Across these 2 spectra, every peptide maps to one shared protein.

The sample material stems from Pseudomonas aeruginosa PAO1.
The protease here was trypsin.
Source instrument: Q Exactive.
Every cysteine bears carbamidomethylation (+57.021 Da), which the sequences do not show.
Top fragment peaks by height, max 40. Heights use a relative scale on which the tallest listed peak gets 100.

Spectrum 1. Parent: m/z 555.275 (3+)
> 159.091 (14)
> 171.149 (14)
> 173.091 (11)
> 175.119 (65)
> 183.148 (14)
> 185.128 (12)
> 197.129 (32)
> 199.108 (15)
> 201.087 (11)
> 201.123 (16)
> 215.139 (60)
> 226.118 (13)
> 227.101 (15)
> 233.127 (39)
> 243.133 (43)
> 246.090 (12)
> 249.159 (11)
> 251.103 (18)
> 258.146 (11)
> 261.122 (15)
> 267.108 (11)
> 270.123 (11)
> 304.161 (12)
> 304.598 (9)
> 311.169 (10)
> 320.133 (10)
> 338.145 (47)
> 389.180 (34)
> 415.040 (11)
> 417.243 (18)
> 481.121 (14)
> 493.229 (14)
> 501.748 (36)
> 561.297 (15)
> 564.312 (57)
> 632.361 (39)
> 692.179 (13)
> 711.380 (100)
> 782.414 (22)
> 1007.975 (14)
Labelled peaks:
m/z 175.119: y1
m/z 226.118: b4^2
m/z 267.108: b2
m/z 304.161: y2
m/z 320.133: b3-H2O
m/z 338.145: b3
m/z 417.243: y3
m/z 564.312: y4
m/z 711.380: y5
m/z 782.414: y6
Putative peptide: EHAITSNEAFFLER
Confidence in the match: near certain, 99%

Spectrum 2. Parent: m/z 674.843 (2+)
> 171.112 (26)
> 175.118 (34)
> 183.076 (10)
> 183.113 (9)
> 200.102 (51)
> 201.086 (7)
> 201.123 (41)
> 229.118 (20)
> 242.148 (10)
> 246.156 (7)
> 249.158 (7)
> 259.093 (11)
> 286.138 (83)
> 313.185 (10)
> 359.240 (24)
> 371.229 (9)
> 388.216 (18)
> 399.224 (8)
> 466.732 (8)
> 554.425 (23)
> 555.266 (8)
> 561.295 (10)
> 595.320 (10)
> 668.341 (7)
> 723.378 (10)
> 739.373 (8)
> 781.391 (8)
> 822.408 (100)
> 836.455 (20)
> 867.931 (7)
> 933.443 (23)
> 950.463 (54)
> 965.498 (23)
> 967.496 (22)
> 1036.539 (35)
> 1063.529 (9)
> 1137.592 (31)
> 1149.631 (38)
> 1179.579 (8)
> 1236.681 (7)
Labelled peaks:
m/z 171.112: b2
m/z 175.118: y1
m/z 201.123: internal LD-CO
m/z 229.118: internal LD
m/z 242.148: internal LQ
m/z 246.156: y2
m/z 286.138: b3
m/z 359.240: y3
m/z 371.229: a4
m/z 399.224: b4
m/z 466.732: y8-H2O^2
m/z 561.295: y5
m/z 822.408: y7
m/z 933.443: y8-NH3
m/z 950.463: y8
Putative peptide: GLDLQFNSDIAR
Confidence in the match: near certain, 99%
Probable second peptide in the scan: AQIAELQSFVSR [z=2] - b2 200.102, b3 313.185, y5 595.320, y6 723.378, y7 836.455, y8 965.498, y9 1036.539

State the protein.
Glutathione reductase (gor, P23189).

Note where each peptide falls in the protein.
EHAITSNEAFFLER (151-164), GLDLQFNSDIAR (221-232).

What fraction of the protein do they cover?
Coverage = 26/451 residues = 6%.